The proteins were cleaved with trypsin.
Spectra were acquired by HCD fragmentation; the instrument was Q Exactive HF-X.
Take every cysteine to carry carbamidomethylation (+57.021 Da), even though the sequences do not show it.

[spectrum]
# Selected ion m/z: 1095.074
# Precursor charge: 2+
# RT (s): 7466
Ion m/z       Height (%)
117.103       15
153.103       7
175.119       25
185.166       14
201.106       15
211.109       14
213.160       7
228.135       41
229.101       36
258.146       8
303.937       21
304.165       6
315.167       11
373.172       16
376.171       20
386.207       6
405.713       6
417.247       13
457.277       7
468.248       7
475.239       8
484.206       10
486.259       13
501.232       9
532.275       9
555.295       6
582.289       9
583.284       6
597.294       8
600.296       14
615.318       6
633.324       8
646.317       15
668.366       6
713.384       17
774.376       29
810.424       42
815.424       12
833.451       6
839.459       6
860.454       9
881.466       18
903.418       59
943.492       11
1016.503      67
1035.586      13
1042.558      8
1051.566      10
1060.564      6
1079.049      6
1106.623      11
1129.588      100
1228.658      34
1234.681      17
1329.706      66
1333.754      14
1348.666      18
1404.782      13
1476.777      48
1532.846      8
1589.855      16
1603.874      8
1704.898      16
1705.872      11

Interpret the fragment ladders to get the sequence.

Precursor record: m/z 1095.074 | charge 2+ | neutral mass 2188.133 Da.

y series, C-terminal residue first, counted from water plus a proton (19.018):
y1 175.119: +156.101 = R
y2 304.165: +129.046 = E
y3 417.247: +113.082 = L/I
y4 532.275: +115.028 = D
y5 646.317: +114.042 = N
y6 774.376: +128.059 = Q
y7 903.418: +129.042 = E
y8 1016.503: +113.085 = L/I
y9 1129.588: +113.085 = L/I
y10 1228.658: +99.070 = V
y11 1329.706: +101.048 = T
y12 1476.777: +147.071 = F
y13 1589.855: +113.078 = L/I
y14 1704.898: +115.043 = D
From the last y ion up to MH+: 484.24 = a gap, not read here

b ladder, starting at 1.007 for a proton, read from the N-terminus:
b2 228.135: +227.128 = a gap that fits A + R, or L/I + N, or Q + V (order open)
b3 315.167: +87.032 = S
b 600.296: +285.129 = a gap that fits E + R, or V + W (order open)
b 713.384: +113.088 = L/I
b 860.454: +147.070 = F
b 1060.564: +200.110 = a gap that fits L/I + S, or T + V (order open)

Given the precursor mass, the b ion at 315.167 and the y ion at 1704.898 break bonds that are 170.08 apart: a gap, not read here

That gives (227.128 Da)S(170.08 Da)DLFTVLLEQNDLER; these steps do not settle the rest. L is written for L/I.

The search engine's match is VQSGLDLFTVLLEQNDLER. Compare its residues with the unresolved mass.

- VQ: calculated 227.127, observed 227.128
- GL: calculated 170.106, observed 170.08
Peptide mass: 2188.138 Da (calculated).

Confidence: high
Assignments: 175.119 is y(1), 185.166 is internal-VL-CO, 211.109 is b(2)-NH3, 213.160 is internal-VL, 228.135 is b(2), 258.146 is internal-SGL, 304.165 is y(2), 315.167 is b(3), 373.172 is internal-SGLD, 386.207 is internal-QSGL, 417.247 is y(3), 468.248 is b(5)-NH3, 532.275 is y(4), 582.289 is b(6)-H2O, 600.296 is b(6), 646.317 is y(5), 713.384 is b(7), 774.376 is y(6), 860.454 is b(8), 903.418 is y(7), 943.492 is b(9)-H2O, 1016.503 is y(8), 1042.558 is b(10)-H2O, 1060.564 is b(10), 1129.588 is y(9), 1228.658 is y(10), 1329.706 is y(11), 1476.777 is y(12), 1589.855 is y(13), 1704.898 is y(14)
Probably co-isolated: TGLTTLAQAVQAGYEVTVLVR, 2+, precursor 1095.61. Ions: 1035.586 is y(9), 1106.623 is y(10), 1234.681 is y(11), 1333.754 is y(12), 1404.782 is y(13), 1532.846 is y(14)